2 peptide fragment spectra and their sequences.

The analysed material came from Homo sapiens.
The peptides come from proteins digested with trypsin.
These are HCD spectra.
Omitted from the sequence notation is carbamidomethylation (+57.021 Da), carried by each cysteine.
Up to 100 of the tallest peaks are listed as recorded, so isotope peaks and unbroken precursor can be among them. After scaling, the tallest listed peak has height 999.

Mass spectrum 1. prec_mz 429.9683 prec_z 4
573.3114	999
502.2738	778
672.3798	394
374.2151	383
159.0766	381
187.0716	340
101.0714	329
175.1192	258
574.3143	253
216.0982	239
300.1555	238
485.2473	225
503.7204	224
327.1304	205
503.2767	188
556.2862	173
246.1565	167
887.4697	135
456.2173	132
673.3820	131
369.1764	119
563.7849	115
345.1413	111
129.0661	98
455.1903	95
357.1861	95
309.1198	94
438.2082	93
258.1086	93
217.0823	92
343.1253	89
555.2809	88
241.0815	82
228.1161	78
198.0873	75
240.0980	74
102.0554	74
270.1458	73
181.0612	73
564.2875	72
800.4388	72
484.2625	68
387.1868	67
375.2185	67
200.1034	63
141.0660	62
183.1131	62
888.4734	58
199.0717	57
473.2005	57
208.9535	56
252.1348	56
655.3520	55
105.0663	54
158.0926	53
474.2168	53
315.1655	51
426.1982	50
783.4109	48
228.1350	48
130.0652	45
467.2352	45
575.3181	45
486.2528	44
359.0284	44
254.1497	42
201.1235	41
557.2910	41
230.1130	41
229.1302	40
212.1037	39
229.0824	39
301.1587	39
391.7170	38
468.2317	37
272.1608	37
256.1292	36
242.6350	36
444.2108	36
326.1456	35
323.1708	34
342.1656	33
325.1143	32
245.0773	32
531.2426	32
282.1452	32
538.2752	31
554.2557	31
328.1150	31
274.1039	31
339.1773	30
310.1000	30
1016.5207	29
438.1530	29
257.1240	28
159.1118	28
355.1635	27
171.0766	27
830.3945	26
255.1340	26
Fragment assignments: 175.1192 -> y1 +R; 246.1565 -> y2 +A; 374.2151 -> y3 +Q; 502.2738 -> y4 +Q; 573.3114 -> y5 +A; 672.3798 -> y6 +V; 800.4388 -> y7 +Q; 887.4697 -> y8 +S; 1016.5207 -> y9 +E; 187.0716 -> b2 +DA; 300.1555 -> b3 +L; 387.1868 -> b4 +S; 474.2168 -> b5 +S; 830.3945 -> b8 +VQE; 158.0926 -> y1-NH3; 229.1302 -> y2-NH3; 357.1861 -> y3-NH3; 484.2625 -> y4-H2O; 485.2473 -> y4-NH3; 556.2862 -> y5-NH3; 655.3520 -> y6-NH3; 783.4109 -> y7-NH3; 563.7849 -> y10-H2O(2+); 282.1452 -> b3-H2O; 369.1764 -> b4-H2O; 555.2809 -> b6-H2O; 159.0766 -> a2; 272.1608 -> a3; 183.1131 -> int(LS-H2O); 198.0873 -> int(SQ-H2O); 199.0717 -> int(ES-H2O); 200.1034 -> int(AQ); 201.1235 -> int(LS); 216.0982 -> int(SQ); 217.0823 -> int(ES); 228.1350 -> int(VQ); 230.1130 -> int(QE-CO); 240.0980 -> int(QE-H2O); 257.1240 -> int(QQ); 258.1086 -> int(QE); 315.1655 -> int(SVQ); 327.1304 -> int(QES-H2O); 345.1413 -> int(QES); 444.2108 -> int(SVQE); 473.2005 -> int(QESQ); 101.0714 -> imm. Q; 102.0554 -> imm. E; 301.1587 -> b3 13C; 375.2185 -> y3 13C; 486.2528 -> y4-NH3 13C; 503.2767 -> y4 13C; 557.2910 -> y5-NH3 13C; 564.2875 -> y10-H2O(2+) 13C; 574.3143 -> y5 13C; 575.3181 -> y5 13C2; 673.3820 -> y6 13C; 888.4734 -> y8 13C
Putative IDs:
1. DALSSVQESQVAQQAR	confident, 99%
Modified residues: none
Explained intensity: 78%
Precursor neutral mass: 1715.844 Da
Stretches of unproven order: D1-A2, V6-Q7

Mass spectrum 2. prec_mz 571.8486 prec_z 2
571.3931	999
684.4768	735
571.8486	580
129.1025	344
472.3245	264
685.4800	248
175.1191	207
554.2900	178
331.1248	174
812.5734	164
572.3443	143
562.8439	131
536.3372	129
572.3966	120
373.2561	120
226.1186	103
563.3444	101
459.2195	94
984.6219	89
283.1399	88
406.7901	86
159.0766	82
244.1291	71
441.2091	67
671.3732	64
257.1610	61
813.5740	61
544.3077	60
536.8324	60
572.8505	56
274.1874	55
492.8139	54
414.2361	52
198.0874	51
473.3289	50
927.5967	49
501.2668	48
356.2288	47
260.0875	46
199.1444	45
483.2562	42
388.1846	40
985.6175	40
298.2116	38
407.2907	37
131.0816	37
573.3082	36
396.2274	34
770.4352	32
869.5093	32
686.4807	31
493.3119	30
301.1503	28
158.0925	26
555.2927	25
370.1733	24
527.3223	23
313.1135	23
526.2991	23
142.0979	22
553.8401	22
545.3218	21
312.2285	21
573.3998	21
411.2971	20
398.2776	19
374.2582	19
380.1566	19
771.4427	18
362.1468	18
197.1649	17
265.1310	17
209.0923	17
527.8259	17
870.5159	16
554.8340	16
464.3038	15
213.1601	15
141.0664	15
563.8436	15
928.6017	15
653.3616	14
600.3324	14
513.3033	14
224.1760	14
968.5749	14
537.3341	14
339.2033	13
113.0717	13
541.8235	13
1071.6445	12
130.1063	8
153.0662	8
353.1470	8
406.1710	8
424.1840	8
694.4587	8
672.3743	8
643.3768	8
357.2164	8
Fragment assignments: 175.1191 -> y1 +R; 274.1874 -> y2 +V; 373.2561 -> y3 +V; 472.3245 -> y4 +V; 684.4768 -> y6 +IV; 812.5734 -> y7 +K; 406.7901 -> y7(2+); 927.5967 -> y8 +D; 464.3038 -> y8(2+); 984.6219 -> y9 +G; 492.8139 -> y9(2+); 1071.6445 -> y10 +S; 159.0766 -> b2 +AS; 331.1248 -> b4 +GD; 459.2195 -> b5 +K; 671.3732 -> b7 +IV; 770.4352 -> b8 +V; 869.5093 -> b9 +V; 968.5749 -> b10 +V; 158.0925 -> y1-NH3; 257.1610 -> y2-NH3; 356.2288 -> y3-NH3; 398.2776 -> y7-NH3(2+); 527.3223 -> y10-H2O(2+); 141.0664 -> b2-H2O; 198.0874 -> b3-H2O; 313.1135 -> b4-H2O; 441.2091 -> b5-H2O; 554.2900 -> b6-H2O; 653.3616 -> b7-H2O; 131.0816 -> a2; 643.3768 -> a7; 562.8439 -> p-H2O(2+); 571.8486 -> p(2+); 199.1444 -> int(VV); 213.1601 -> int(IV); 244.1291 -> int(DK); 260.0875 -> int(SGD); 298.2116 -> int(VVV); 301.1503 -> int(GDK); 312.2285 -> int(IVV); 357.2164 -> int(DKI); 388.1846 -> int(SGDK); 411.2971 -> int(IVVV); 414.2361 -> int(GDKI); 374.2582 -> y3 13C; 407.2907 -> y7(2+) 13C; 473.3289 -> y4 13C; 493.3119 -> y9(2+) 13C; 527.8259 -> y10-H2O(2+) 13C; 555.2927 -> b6-H2O 13C; 563.3444 -> p-H2O(2+) 13C; 563.8436 -> p-H2O(2+) 13C2; 672.3743 -> b7 13C; 685.4800 -> y6 13C; 686.4807 -> y6 13C2; 771.4427 -> b8 13C; 813.5740 -> y7 13C; 870.5159 -> b9 13C; 928.6017 -> y8 13C; 985.6175 -> y9 13C
Putative IDs:
1. ASGDKIVVVVR	confident, 99%
Modified residues: none
Explained intensity: 64%
Precursor neutral mass: 1141.683 Da
Stretches of unproven order: I6-V7